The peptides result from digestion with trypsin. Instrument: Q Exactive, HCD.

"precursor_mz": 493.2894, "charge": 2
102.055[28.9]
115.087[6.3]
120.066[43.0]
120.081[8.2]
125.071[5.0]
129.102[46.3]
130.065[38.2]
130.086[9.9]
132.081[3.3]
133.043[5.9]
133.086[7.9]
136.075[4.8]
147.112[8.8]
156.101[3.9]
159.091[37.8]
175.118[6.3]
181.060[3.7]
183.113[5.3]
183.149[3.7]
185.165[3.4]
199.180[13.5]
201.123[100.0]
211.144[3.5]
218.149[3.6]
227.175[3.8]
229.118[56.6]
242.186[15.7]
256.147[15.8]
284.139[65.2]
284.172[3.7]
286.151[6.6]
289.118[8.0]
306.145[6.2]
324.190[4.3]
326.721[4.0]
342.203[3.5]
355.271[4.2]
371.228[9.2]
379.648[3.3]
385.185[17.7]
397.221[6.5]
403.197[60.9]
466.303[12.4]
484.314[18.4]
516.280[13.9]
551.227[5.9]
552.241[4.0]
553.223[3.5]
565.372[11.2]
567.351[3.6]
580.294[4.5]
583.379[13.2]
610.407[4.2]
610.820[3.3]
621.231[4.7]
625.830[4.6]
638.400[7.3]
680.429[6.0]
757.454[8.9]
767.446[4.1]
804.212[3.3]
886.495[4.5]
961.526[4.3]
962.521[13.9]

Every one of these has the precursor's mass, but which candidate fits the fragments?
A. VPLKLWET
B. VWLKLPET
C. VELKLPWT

C, i.e. VELKLPWT.

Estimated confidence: 99%
Peaks accounted for: y1-H2O 102.06; y1 120.07; imm. W 159.09; int(LP-CO) 183.15; a2 201.12; int(LP) 211.14; b2 229.12; int(LK) 242.19; int(PW) 284.14; y2 306.15; b3-H2O 324.19; b3 342.20; int(LKL) 355.27; int(ELK) 371.23; y3-H2O 385.19; int(LPW) 397.22; y3 403.20; int(ELKL) 484.31; y4 516.28; b5-H2O 565.37; b5 583.38; b6 680.43; y6 757.45; y7 886.50